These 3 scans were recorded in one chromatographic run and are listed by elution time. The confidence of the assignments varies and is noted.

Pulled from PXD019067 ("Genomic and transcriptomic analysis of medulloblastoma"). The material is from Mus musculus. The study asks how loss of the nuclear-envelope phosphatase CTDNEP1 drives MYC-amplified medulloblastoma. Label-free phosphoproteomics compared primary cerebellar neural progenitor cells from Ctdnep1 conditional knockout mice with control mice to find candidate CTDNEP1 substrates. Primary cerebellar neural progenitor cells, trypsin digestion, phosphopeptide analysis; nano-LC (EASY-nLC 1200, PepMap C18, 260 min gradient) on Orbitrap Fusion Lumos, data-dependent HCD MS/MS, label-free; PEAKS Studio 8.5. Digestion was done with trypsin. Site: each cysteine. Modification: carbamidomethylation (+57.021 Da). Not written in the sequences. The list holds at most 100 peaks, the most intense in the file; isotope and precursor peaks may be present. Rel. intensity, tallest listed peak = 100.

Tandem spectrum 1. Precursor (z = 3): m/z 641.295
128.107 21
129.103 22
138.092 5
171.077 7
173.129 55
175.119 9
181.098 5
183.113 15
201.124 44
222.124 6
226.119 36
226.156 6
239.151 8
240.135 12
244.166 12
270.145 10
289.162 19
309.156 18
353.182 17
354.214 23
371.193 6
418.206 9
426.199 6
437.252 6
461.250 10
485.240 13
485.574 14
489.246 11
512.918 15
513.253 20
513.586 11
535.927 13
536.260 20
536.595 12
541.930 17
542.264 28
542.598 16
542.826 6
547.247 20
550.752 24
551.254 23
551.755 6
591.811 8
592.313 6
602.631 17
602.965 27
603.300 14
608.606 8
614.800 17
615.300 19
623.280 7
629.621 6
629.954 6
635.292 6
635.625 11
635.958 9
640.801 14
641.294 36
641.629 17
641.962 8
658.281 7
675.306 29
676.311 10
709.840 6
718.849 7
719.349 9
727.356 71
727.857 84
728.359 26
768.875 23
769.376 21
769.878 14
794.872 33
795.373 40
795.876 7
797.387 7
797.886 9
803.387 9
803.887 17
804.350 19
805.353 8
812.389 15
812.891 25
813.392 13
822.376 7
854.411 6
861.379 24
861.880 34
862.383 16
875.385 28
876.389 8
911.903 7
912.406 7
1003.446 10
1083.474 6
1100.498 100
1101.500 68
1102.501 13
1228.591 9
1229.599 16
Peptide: VTST[Phospho]PQKPQAEQEENR (prob. 95%)
Peak identities:
175.119 y1+
289.162 y2+
418.206 y3+
547.247 y4+
675.306 y5+
804.350 y6+
875.385 y7+
1003.446 y8+
1100.498 y9+
550.752 y9++
1228.591 y10+
614.800 y10++
727.356 y12++
861.379 y14++
911.903 y15++
201.124 b2+
822.376 b7+
658.281 y5-NH3+
1083.474 y9-NH3+
718.849 y12-NH3++
768.875 y13-H3PO4++
812.389 y14-H3PO4++
183.113 b2-H2O+
270.145 b3-H2O+
371.193 b4-H3PO4+
173.129 a2+
635.292 p-H2O+++
635.625 p-NH3+++
641.294 p+++
226.119 int(PQ)
226.156 int(KP)
354.214 int(PQK)
426.199 int(PQAE)
551.254 y9++ isotope
551.755 y9++ 2nd isotope
615.300 y10++ isotope
635.958 p-NH3+++ isotope
641.629 p+++ isotope
641.962 p+++ 2nd isotope
676.311 y5+ isotope
719.349 y12-NH3++ isotope
727.857 y12++ isotope
728.359 y12++ 2nd isotope
769.376 y13-H3PO4++ isotope
769.878 y13-H3PO4++ 2nd isotope
805.353 y6+ isotope
812.891 y14-H3PO4++ isotope
813.392 y14-H3PO4++ 2nd isotope
861.880 y14++ isotope
862.383 y14++ 2nd isotope
876.389 y7+ isotope
912.406 y15++ isotope
1101.500 y9+ isotope
1102.501 y9+ 2nd isotope

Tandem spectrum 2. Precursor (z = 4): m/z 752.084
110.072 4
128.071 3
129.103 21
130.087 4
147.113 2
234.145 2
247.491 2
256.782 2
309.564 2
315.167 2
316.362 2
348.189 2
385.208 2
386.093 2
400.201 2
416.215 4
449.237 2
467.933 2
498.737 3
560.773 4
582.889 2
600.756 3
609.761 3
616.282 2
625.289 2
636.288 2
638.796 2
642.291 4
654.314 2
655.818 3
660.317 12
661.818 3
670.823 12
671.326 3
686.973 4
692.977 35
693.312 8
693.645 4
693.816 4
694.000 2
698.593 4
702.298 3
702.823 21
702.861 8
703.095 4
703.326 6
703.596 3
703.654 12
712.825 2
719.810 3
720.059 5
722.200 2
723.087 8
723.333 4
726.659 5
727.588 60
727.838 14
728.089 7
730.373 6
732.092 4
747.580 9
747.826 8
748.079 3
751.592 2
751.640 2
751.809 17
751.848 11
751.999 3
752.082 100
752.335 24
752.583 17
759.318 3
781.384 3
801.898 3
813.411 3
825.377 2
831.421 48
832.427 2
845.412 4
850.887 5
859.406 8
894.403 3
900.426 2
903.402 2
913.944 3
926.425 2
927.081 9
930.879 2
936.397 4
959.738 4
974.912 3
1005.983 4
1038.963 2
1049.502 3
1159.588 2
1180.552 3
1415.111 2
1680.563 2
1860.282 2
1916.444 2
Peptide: KADTEGKS[Phospho]PSHSSSNRPFT[Phospho]PPTSTGGSK (prob. 40%) or KADTEGKS[Phospho]PSHSSS[Phospho]NRPFTPPTSTGGSK (prob. 25%) or KADTEGKS[Phospho]PSHSS[Phospho]SNRPFTPPTSTGGSK (prob. 15%) or KADT[Phospho]EGKSPSHSSSNRPFT[Phospho]PPTSTGGSK (prob. 5%)
Localization is not certain.
Peak identities (top candidate):
147.113 y1+
234.145 y2+
348.189 y4+
449.237 y5+
831.421 y9+
850.887 y16++
894.403 y17++
642.291 y18+++
703.654 y20+++
759.318 y21+++
702.298 y26++++
959.738 y27+++
720.059 y27++++
315.167 b3+
416.215 b4+
730.373 b7+
609.761 b11++
129.103 y1-H2O+
130.087 y1-NH3+
813.411 y9-H2O+
801.898 y16-H3PO4++
845.412 y17-H3PO4++
913.944 y18-H3PO4++
1005.983 y20-H3PO4++
400.201 b8-H3PO4++
560.773 b11-H3PO4++
600.756 b11-H2O++
1038.963 b19-H3PO4++
727.588 p-H3PO4++++
747.580 p-H2O++++
747.826 p-NH3++++
752.082 p++++
110.072 Imm-H
727.838 p-H3PO4++++ isotope
728.089 p-H3PO4++++ 2nd isotope
748.079 p-NH3++++ isotope
752.335 p++++ isotope
752.583 p++++ 2nd isotope
832.427 y9+ isotope

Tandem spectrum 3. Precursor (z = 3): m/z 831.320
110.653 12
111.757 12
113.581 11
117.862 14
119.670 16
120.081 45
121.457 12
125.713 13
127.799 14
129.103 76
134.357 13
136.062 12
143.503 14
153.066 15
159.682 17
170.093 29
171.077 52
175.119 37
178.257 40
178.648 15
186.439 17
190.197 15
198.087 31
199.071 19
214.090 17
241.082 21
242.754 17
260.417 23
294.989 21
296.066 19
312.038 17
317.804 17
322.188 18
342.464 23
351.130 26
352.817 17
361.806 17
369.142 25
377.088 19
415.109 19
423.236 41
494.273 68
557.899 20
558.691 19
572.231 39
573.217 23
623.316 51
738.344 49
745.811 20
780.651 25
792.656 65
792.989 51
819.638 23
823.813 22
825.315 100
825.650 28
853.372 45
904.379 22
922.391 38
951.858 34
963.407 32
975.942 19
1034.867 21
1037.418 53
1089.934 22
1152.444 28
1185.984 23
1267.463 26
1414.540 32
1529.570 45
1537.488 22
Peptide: QSTSADFKDFDDDS[Phospho]DDEATFR (prob. 99%)
Peak identities:
175.119 y1+
322.188 y2+
423.236 y3+
494.273 y4+
623.316 y5+
738.344 y6+
853.372 y7+
951.858 y15++
922.391 y8-H3PO4+
1037.418 y9-H3PO4+
1152.444 y10-H3PO4+
1267.463 y11-H3PO4+
1414.540 y12-H3PO4+
1529.570 y13-H3PO4+
1089.934 y19-H3PO4++
198.087 b2-H2O+
199.071 b2-NH3+
572.231 b6-H2O+
573.217 b6-NH3+
963.407 b9-NH3+
825.315 p-H2O+++
120.081 Imm-F
825.650 p-H2O+++ isotope